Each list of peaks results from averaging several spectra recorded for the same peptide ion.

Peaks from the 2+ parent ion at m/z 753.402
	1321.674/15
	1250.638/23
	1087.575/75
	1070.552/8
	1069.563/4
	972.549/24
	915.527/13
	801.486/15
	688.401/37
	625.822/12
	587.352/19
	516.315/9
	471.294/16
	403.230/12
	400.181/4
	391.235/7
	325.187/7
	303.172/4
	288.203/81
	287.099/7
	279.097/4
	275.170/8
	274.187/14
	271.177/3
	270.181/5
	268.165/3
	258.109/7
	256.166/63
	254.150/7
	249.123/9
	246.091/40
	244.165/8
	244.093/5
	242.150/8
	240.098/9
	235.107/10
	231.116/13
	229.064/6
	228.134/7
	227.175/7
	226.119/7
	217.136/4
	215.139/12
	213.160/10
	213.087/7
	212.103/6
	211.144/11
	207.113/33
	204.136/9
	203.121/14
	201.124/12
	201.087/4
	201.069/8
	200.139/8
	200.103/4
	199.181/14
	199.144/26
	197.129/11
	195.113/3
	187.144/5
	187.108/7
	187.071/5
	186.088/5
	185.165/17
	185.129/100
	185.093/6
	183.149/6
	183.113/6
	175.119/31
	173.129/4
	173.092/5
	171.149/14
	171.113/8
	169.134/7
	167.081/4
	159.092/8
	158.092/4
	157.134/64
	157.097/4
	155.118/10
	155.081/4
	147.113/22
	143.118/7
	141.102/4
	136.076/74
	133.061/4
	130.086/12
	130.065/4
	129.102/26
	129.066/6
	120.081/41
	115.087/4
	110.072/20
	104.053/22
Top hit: ALAYN(deam)GNLTALDLR, 0.99
Formula: C66H108N18O22 | Share of listed intensity explained: 57% | Taxon: Escherichia coli | Order not fixed by the main ion series: A1-L2
Marked peaks: 175.119 y1; 288.203 y2; 403.230 y3; 516.315 y4; 587.352 y5; 688.401 y6; 801.486 y7; 915.527 y8; 972.549 y9; 1087.575 y10; 1250.638 y11; 625.822 y11 2+; 1321.674 y12; 185.129 b2; 256.166 b3; 158.092 y1-NH3; 271.177 y2-NH3; 1069.563 y10-H2O; 1070.552 y10-NH3; 157.134 a2; 155.081 int(TA-H2O); 173.092 int(TA); 187.144 int(LT-CO); 197.129 int(LT-H2O); 200.139 int(NL-CO); 207.113 int(AY-CO); 215.139 int(LT); 228.134 int(NL); 235.107 int(AY); 279.097 int(YN(deam)); 287.099 int(N(deam)GN); 400.181 int(N(deam)GNL); 136.076 Imm-Y

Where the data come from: Sample from Escherichia coli. Fragmentation technique: HCD.